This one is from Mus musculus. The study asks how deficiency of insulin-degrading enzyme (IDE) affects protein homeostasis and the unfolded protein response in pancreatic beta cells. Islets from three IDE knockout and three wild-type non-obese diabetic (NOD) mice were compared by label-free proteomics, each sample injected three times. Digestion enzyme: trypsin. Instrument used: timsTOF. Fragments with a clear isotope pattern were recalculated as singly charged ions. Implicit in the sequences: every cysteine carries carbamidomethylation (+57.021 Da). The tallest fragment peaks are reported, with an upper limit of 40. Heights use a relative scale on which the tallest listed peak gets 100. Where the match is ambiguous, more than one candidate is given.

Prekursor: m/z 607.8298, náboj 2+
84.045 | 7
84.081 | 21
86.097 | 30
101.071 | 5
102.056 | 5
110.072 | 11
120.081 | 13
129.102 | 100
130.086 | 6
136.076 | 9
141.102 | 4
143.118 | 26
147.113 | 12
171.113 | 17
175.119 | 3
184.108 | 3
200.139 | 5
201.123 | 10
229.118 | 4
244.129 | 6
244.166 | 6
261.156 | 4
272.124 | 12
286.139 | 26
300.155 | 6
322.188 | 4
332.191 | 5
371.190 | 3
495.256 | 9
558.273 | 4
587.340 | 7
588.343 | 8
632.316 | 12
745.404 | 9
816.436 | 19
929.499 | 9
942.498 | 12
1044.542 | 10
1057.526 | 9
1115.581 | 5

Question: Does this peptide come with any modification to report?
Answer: The answer is no.

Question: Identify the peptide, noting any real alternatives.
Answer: {"VADIALHYANK": "99%"}

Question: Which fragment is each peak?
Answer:
immonium K-NH3: 84.08
immonium L/I: 86.10
immonium H: 110.07
y1-H2O: 129.10
y1-NH3: 130.09
immonium Y: 136.08
a2: 143.12
y1: 147.11
b2: 171.11
int. DI-CO: 201.12
int. DI: 229.12
y2-NH3: 244.13
y2: 261.16
b3: 286.14
int. ADI: 300.16
int. ALH: 322.19
y3: 332.19
int. ADIA: 371.19
y4: 495.26
y5: 632.32
y6: 745.40
y7: 816.44
y9: 1044.54
y10: 1115.58